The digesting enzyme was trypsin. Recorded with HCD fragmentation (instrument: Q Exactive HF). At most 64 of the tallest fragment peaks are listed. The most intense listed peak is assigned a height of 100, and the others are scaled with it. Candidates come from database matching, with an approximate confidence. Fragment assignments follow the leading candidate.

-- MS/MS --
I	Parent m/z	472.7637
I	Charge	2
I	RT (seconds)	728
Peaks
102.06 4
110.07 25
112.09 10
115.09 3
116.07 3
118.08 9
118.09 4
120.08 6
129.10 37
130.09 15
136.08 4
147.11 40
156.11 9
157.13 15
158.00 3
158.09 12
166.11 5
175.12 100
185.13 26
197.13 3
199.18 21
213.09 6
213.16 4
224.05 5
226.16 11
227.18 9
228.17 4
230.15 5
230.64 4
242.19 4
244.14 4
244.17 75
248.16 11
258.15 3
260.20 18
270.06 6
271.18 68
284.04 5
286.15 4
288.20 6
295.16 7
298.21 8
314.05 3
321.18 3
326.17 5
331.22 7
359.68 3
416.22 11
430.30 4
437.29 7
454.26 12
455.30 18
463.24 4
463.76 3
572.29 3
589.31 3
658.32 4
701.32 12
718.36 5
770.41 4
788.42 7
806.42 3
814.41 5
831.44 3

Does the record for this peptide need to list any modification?
Negative.

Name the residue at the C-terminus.
Residue: arginine (R).

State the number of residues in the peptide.
The peptide has 7 residues.

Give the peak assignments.
E immonium (102.06) | R-NH3 immonium (112.09) | y1-NH3 (158.09) | y1 (175.12) | a2 (199.18) | b2 (227.18) | y4-H2O++ (286.15) | y4++ (295.16) | y2 (331.22) | y5++ (359.68) | y6++ (416.22) | p-H2O++ (463.76) | y4-NH3 (572.29) | y4 (589.31) | y5-NH3 (701.32) | y5 (718.36) | b6 (770.41) | y6-NH3 (814.41) | y6 (831.44)

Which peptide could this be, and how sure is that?
* LLEEERR [99%]

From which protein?
Protein PRRC2B (PRRC2B, Q5JSZ5), residues 1573 to 1579; number of other genes with the same peptide: 1.